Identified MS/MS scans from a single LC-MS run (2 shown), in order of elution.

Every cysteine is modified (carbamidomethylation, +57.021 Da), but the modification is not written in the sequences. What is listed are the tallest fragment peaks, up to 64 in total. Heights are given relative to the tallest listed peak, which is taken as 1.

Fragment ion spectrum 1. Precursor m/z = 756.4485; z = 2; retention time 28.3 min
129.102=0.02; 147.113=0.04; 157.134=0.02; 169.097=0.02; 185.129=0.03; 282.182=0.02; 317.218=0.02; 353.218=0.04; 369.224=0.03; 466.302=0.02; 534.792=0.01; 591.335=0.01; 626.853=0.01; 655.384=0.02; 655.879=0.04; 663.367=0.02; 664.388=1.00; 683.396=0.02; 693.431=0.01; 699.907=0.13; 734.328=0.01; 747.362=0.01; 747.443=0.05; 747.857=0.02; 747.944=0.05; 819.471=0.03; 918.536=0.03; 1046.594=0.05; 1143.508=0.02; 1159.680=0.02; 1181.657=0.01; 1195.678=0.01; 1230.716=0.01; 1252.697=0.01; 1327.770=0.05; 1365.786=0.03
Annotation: 129.102 y1-H2O; 147.113 y1; 157.134 a2; 169.097 int(AP); 185.129 b2; 282.182 b3; 317.218 y3; 353.218 b4; 466.302 b5; 626.853 b13²⁺; 655.384 y13-H2O²⁺; 655.879 y13-NH3²⁺; 663.367 y7; 664.388 y13²⁺; 683.396 b14²⁺; 693.431 b7; 699.907 y14²⁺; 747.443 precursor-H2O²⁺; 747.944 precursor-H2O²⁺ iso1; 819.471 y8; 918.536 y9; 1046.594 y10; 1159.680 y11; 1195.678 b12; 1230.716 y12; 1252.697 b13; 1327.770 y13; 1365.786 b14
Proposed sequence: IAPAIQVRTGSTGLK (prob. 0.99)
Precursor mass error: -0.4 ppm; Share of listed intensity explained: 94%; Bond coverage: 11 of 14; Order taken from the database: T9-T12

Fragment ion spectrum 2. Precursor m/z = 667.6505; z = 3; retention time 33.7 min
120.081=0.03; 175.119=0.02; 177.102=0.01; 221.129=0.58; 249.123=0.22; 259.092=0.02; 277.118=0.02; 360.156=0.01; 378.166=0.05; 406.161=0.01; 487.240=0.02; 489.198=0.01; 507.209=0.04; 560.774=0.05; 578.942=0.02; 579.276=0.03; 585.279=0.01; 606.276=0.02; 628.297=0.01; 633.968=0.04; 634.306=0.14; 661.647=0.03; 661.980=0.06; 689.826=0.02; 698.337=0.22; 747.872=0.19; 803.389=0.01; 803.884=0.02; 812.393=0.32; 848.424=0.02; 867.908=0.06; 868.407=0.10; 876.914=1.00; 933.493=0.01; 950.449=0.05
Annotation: 120.081 F immonium; 175.119 y1; 221.129 a2; 249.123 b2; 259.092 int(EE); 277.118 int(FE); 360.156 b3-H2O; 378.166 b3; 406.161 int(FEE); 487.240 y7²⁺; 489.198 b4-H2O; 507.209 b4; 560.774 y8²⁺; 606.276 b5; 633.968 y14³⁺; 634.306 y9²⁺; 661.647 precursor-H2O³⁺; 661.980 precursor-NH3³⁺; 689.826 y10-NH3²⁺; 698.337 y10²⁺; 747.872 y11²⁺; 803.389 y12-H2O²⁺; 803.884 y12-NH3²⁺; 812.393 y12²⁺; 867.908 y13-H2O²⁺; 868.407 y13-NH3²⁺; 876.914 y13²⁺; 950.449 y14²⁺
Proposed sequence: TFEEVQFFNRNNYHR (prob. 0.99)
Precursor mass error: +0.4 ppm; Share of listed intensity explained: 97%; Bond coverage: 9 of 14; Order taken from the database: N9-H14

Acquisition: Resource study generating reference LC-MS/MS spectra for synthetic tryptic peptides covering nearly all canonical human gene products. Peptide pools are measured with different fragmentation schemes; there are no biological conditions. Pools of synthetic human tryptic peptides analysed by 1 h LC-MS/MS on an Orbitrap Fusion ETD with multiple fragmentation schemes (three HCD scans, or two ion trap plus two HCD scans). The technique used to fragment the peptides was HCD. No biological sample was used; the peptides were synthesised.